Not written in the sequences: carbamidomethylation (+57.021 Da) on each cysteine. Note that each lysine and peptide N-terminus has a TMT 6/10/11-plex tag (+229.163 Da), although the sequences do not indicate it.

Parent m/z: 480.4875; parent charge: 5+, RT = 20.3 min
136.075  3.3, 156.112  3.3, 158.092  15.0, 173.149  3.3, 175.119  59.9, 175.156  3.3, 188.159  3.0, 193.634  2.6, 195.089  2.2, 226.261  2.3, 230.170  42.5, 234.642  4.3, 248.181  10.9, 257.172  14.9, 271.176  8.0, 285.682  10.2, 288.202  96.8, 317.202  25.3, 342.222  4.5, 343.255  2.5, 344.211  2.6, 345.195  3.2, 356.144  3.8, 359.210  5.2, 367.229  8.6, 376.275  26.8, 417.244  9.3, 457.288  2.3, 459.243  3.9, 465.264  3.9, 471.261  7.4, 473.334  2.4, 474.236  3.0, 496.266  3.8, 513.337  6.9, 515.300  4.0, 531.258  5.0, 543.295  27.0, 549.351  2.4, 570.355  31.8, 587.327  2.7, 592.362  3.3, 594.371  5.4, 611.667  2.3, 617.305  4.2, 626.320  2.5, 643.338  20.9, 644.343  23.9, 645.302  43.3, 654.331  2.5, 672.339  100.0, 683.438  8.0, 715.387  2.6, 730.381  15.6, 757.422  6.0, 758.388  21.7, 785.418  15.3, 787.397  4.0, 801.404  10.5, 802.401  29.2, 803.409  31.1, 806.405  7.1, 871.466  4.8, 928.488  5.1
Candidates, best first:
1. EHQETKPVKEEK: 90%
Mods: only the fixed ones; Calculated monoisotopic mass: 2397.4039 Da; Intensity explained: 10%; Source protein: E3 ubiquitin-protein ligase RBBP6 (RBBP6, Q7Z6E9); Protein positions: 1098-1109; Measured neutral mass: 2397.401 Da; Residues whose order the peaks leave open: T5-K6, P7-E11
Peak labels: tag ion 230.170, b1 359.210, y1 376.275, b2 496.266, y8+++ 549.351, y9+++ 592.362, y6++ 594.371

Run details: The biological material was derived from Homo sapiens. Conditions of this sample: strain: SaOS-2; material: osteosarcoma cells; tmt mix: MST4 overexpression and empty vector control, three replicates each. Digestion enzyme: trypsin. Mass spectrometer Orbitrap Fusion, fragmentation HCD.